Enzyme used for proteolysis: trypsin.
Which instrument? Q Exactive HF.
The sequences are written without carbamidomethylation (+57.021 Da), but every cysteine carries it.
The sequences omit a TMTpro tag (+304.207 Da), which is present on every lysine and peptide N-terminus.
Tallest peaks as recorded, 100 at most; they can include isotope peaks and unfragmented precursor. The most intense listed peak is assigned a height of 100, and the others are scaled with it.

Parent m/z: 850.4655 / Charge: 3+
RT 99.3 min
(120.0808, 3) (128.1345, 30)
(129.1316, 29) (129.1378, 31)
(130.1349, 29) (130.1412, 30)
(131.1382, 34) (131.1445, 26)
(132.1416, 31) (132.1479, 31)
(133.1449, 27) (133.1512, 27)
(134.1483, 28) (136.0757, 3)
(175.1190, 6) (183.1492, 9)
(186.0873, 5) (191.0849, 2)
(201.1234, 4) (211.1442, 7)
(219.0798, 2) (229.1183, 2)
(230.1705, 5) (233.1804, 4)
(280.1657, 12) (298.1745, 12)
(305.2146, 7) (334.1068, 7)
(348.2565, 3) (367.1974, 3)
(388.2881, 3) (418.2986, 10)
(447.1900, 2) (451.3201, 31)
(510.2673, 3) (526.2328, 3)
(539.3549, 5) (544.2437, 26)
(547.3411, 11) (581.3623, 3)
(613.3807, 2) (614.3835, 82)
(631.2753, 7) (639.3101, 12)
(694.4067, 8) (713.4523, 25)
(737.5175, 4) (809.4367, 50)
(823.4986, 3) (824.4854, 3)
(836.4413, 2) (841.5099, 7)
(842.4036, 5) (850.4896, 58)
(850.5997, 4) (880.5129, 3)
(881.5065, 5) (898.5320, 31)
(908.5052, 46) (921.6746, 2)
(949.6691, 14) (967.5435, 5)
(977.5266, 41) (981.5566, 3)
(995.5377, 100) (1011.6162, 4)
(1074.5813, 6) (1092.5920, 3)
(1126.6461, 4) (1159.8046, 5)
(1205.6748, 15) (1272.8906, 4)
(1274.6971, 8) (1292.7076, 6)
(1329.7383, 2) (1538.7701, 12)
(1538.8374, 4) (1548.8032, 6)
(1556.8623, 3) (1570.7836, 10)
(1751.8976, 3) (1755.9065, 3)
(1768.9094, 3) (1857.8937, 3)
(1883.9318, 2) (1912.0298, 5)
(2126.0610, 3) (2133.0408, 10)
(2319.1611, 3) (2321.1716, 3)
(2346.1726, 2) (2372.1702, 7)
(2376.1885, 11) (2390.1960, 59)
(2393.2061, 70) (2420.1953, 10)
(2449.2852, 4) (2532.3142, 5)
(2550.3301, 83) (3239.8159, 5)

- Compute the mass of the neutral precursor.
  A neutral mass of 2548.375 Da follows from (m/z − 1.00728) × 3.

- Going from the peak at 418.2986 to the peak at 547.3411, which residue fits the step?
  Observed 129.0425, residue mass 129.0426, matched to glutamate (E).

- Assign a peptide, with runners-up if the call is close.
  LEFDVSPLSMDIGQVYK - 99%

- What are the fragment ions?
  995.5377 -> b_6+, 614.3835 -> y_2+, 809.4367 -> b_4+, 908.5052 -> b_5+, 977.5266 -> b_6-H2O+, 131.1382 -> reporter ion, 451.3201 -> y_1+, 132.1416 -> reporter ion, 132.1479 -> reporter ion, 129.1378 -> reporter ion, 898.5320 -> y_5+, 130.1412 -> reporter ion, 128.1345 -> reporter ion, 129.1316 -> reporter ion, 130.1349 -> reporter ion, 134.1483 -> reporter ion, 133.1449 -> reporter ion, 133.1512 -> reporter ion, 131.1445 -> reporter ion, 544.2437 -> int(PLSMD), 713.4523 -> y_3+, 1205.6748 -> b_8+, 280.1657 -> int(SPL-H2O), 1538.7701 -> b_11+, 298.1745 -> int(SPL), 547.3411 -> b_2+, 418.2986 -> b_1+, 183.1492 -> int(PL-CO), 1274.6971 -> b_9-H2O+, 694.4067 -> b_3+, 211.1442 -> int(PL), 334.1068 -> int(SMD), 841.5099 -> y_4+, 305.2146 -> whole tag, 1292.7076 -> b_9+, 1074.5813 -> b_7-H2O+, 881.5065 -> y_5-NH3+, 186.0873 -> int(GQ), 967.5435 -> a_6+, 1126.6461 -> y_7+, 201.1234 -> int(LS), 1011.6162 -> y_6+, 824.4854 -> y_4-NH3+, 823.4986 -> y_4-H2O+, 1092.5920 -> b_7+, 136.0757 -> immonium Y, 880.5129 -> a_5+, 120.0808 -> immonium F, 229.1183 -> int(DI), 191.0849 -> int(SM-CO), 447.1900 -> int(LSMD), 219.0798 -> int(SM)

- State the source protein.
  L-aminoadipate-semialdehyde dehydrogenase-phosphopantetheinyl transferase (Aasdhppt, B2RYJ4), residues 198 to 214 (not unique: other genes encoding it, 1).

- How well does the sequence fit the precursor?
  The expected m/z is 850.4654, making the error +0.1 ppm.